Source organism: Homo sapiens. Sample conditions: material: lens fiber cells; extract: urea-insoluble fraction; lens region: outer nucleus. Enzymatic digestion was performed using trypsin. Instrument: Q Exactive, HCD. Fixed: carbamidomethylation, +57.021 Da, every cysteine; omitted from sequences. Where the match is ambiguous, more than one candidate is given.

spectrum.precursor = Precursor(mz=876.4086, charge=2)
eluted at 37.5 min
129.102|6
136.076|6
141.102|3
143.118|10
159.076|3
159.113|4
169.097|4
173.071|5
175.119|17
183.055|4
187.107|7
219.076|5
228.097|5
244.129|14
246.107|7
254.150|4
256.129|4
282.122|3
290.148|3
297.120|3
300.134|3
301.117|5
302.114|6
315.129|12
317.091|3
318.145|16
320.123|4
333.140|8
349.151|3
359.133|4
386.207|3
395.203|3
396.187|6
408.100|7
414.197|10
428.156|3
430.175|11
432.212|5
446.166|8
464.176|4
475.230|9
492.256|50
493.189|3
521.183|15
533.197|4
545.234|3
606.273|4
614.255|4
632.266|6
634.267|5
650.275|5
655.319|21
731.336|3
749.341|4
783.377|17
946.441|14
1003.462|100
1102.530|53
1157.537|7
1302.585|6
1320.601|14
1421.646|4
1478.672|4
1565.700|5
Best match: VSSGTW(+31.99)VGYQYPGYR (90%)
Calculated mass: 1750.7951 Da; Bond coverage: 12 of 14; Protein match: Beta-crystallin B1 (CRYBB1, P53674); Protein's organism: Homo sapiens
Assigned peaks: imm Y at 136.076; internal-GT at 159.076; a_2 at 159.113; b_2-H2O at 169.097; y_1 at 175.119; b_2 at 187.107; internal-SGT-H2O at 228.097; internal-SGT at 246.107; b_3-H2O at 256.129; internal-W(+31.99)V-CO at 290.148; internal-TW(+31.99)-H2O at 302.114; internal-W(+31.99)V at 318.145; internal-TW(+31.99) at 320.123; internal-SSGT at 333.140; internal-GYQ at 349.151; y_3 at 395.203; b_5-H2O at 414.197; b_5 at 432.212; internal-SGTW(+31.99) at 464.176; y_4-NH3 at 475.230; y_4 at 492.256; b_6-H2O at 632.266; b_6 at 650.275; y_5 at 655.319; b_7-H2O at 731.336; b_7 at 749.341; y_6 at 783.377; y_7 at 946.441; y_8 at 1003.462; y_9 at 1102.530; y_10 at 1320.601; y_11 at 1421.646; y_12 at 1478.672; y_13 at 1565.700